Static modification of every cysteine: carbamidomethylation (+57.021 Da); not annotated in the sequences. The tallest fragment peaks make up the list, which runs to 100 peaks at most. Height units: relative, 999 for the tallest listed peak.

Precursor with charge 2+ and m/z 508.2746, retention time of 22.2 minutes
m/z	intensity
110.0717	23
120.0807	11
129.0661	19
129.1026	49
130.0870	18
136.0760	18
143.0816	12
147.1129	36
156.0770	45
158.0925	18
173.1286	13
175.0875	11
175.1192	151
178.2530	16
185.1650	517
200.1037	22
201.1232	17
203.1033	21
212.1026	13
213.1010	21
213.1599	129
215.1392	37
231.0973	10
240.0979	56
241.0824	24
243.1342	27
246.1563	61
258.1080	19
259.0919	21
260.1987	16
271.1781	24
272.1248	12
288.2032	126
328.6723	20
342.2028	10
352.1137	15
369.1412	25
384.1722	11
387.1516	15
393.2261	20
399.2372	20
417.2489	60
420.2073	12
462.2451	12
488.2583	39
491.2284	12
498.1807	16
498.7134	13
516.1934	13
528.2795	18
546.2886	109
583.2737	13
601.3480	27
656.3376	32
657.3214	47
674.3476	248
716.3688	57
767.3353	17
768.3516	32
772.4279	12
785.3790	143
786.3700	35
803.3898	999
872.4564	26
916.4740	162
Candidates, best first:
1) VIEQEEIR	very high
Error: +0.1 ppm
Explained intensity: 80%
Backbone bonds with an ion: 7 of 7
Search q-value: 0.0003
Order taken from the database: none
Peak labels: 803.3898 y6, 185.1650 a2, 674.3476 y5, 916.4740 y7, 175.1192 y1, 785.3790 y6-H2O, 213.1599 b2, 288.2032 y2, 546.2886 y4, 417.2489 y3, 240.0979 int EQ-H2O, 657.3214 y5-NH3, 215.1392 int IE-CO, 786.3700 y6-NH3, 656.3376 y5-H2O, 243.1342 int IE, 369.1412 int EQE-H2O, 241.0824 int EE-H2O, 271.1781 y2-NH3, 259.0919 int EE, 328.6723 y5-H2O^2+, 399.2372 y3-H2O, 258.1080 int EQ, 158.0925 y1-NH3, 528.2795 y4-H2O, 387.1516 int EQE, 516.1934 int EQEE, 231.0973 int EE-CO, 342.2028 b3

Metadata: The sample under study is from Moorella thermoacetica ATCC 39073. Recorded for this sample: strain: ATCC 39073. Proteolysis: trypsin. MS/MS on Orbitrap Fusion Lumos, fragmentation by HCD.